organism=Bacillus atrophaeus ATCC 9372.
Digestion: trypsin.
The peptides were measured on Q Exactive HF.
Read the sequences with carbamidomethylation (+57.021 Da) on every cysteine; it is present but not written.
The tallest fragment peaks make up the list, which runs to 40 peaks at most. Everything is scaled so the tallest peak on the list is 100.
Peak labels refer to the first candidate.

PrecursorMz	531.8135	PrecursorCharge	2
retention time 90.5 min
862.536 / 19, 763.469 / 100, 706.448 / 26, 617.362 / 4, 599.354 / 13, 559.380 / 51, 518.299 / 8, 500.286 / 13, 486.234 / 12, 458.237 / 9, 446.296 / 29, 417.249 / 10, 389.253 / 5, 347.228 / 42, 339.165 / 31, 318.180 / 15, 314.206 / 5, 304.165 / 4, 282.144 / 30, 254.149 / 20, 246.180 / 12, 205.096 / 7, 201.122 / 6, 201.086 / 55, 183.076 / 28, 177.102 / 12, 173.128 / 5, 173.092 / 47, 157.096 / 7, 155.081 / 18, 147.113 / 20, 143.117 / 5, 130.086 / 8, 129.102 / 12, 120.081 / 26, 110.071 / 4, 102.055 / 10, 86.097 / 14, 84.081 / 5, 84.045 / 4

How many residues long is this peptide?
The peptide is 10 residues long.

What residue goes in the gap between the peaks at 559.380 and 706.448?
With a residue mass of 147.068, phenylalanine (F) matches the gap of 147.068.

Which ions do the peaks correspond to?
{"84.045": "Imm-E-H2O", "84.081": "Imm-K-NH3", "86.097": "Imm-L/I", "102.055": "a_1", "120.081": "Imm-F", "129.102": "y_1-H2O", "130.086": "y_1-NH3", "147.113": "y_1", "157.096": "internal VG", "173.092": "a_2", "173.128": "internal VT-CO", "177.102": "internal GF-CO", "183.076": "b_2-H2O", "201.086": "b_2", "201.122": "internal VT", "205.096": "internal GF", "246.180": "y_2", "282.144": "b_3-H2O", "304.165": "internal VGF", "314.206": "internal LVT", "318.180": "internal GFL", "339.165": "b_4-H2O", "347.228": "y_3", "417.249": "internal VGFL", "446.296": "y_4", "486.234": "b_5-H2O", "559.380": "y_5", "706.448": "y_6", "763.469": "y_7", "862.536": "y_8"}

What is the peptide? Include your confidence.
EAVGFLVTVK
Estimated confidence: 99%